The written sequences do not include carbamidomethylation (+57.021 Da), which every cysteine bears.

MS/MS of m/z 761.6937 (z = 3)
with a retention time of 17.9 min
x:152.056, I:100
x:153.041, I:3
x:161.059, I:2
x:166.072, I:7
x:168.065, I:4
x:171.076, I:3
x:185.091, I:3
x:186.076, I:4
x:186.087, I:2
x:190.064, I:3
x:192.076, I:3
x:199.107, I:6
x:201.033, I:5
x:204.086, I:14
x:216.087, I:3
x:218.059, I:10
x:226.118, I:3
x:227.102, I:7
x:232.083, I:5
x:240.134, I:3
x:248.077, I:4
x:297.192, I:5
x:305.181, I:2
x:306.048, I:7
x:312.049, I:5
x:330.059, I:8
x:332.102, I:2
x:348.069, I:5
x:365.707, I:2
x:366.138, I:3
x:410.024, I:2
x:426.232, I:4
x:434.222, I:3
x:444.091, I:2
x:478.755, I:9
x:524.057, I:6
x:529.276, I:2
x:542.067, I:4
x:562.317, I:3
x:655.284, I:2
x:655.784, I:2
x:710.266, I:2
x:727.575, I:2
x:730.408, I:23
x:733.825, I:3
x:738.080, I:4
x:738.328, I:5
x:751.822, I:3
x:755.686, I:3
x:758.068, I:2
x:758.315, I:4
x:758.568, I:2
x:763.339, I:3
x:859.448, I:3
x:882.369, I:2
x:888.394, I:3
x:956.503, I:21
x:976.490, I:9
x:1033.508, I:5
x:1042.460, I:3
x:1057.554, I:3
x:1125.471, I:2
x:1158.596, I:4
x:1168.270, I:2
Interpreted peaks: 190.064 a_2, 218.059 b_2, 297.192 int(PAK), 305.181 y_3, 332.102 b_3, 365.707 y_7^2, 426.232 int(EPAK), 434.222 y_4, 478.755 y_9^2, 529.276 y_10^2, 562.317 y_5, 655.284 b_13-H2O^2, 655.784 b_13-H2O^2 M+1, 710.266 b_7, 730.408 y_7, 755.686 precursor-H2O^3, 859.448 y_8, 956.503 y_9, 976.490 y_19^2, 1033.508 y_20^2, 1057.554 y_10, 1125.471 b_11, 1158.596 y_11
Likeliest peptide: GCNPSGHTQSVTTPEPAKEGTK [99%]
Modified residues: only the fixed ones | Formula: C93H151N29O36S | Theoretical neutral mass: 2282.0597 Da | Error: -0.2 ppm | Share of listed intensity explained: 32% | Backbone bonds with an ion: 11 of 21 | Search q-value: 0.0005

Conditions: The proteins underwent trypsin digestion. Fragmentation mode: HCD.